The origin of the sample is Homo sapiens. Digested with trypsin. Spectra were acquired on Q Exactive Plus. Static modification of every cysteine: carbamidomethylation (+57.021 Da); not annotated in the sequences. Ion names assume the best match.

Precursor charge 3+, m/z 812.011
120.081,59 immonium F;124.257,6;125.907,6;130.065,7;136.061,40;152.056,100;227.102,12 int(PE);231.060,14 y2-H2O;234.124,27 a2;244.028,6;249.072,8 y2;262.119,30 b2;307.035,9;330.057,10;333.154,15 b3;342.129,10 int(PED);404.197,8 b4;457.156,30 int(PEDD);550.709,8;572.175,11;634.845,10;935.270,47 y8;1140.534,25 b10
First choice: NFAALLEEHDIFVPEDDDDDD
Estimated confidence: fairly high, 90%
Lower-ranked matches: none close
Calculated mass: 2433.0132 Da | Backbone bonds with an ion: 6 of 20 | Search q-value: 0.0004 | From protein: Essential MCU regulator, mitochondrial (SMDT1, Q9H4I9) | Precursor neutral mass: 2433.011 Da